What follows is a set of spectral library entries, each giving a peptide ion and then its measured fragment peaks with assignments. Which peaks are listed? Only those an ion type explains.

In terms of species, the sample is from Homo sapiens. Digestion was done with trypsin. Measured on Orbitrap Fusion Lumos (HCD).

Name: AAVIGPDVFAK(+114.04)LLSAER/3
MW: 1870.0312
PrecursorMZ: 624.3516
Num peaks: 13
213.086 24 int(PD)
242.150 80 b3
270.109 28 int(GPD)
304.161 22 y2
462.232 58 y4
575.314 36 y5
688.403 47 y6
730.390 33 y12^2
758.911 55 y13^2
815.450 47 y14^2
930.534 29 y7
1001.572 55 y8
1148.646 100 y9
Certainty: 0.99

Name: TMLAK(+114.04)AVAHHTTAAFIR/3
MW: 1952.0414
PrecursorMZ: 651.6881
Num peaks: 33
175.118 15 y1
205.100 72 a2
233.095 56 b2
233.165 8 int(FI-CO)
261.159 6 int(FI)
314.183 7 int(AK(+114.04))
346.179 12 b3
427.270 7 int(LAK(+114.04))
449.748 10 y8-H2O^2
458.752 13 y8^2
498.301 6 int(LAK(+114.04)A)
562.805 6 y10^2
574.323 16 y15^3
574.660 25 y15^3 iso1
612.337 14 y11^2
638.333 6 b11^2
645.681 7 prec-H2O^3
647.857 32 y12^2
678.398 17 y6
759.909 8 b14^2
768.925 42 y13^2
779.443 31 y7
795.435 7 y14-H2O^2
795.937 10 y14-NH3^2
804.445 92 y14^2
851.980 15 y15-H2O^2
860.985 100 y15^2
916.506 25 y8
917.498 18 y16-H2O^2
1053.560 17 y9
1124.596 16 y10
1223.666 11 y11
1294.713 6 y12
Certainty: 0.99

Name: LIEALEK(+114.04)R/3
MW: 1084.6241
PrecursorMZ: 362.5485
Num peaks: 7
175.119 53 y1
199.180 100 a2
227.175 24 b2
417.256 40 y2
546.302 46 y3
659.384 36 y4
730.421 43 y5
Certainty: 0.99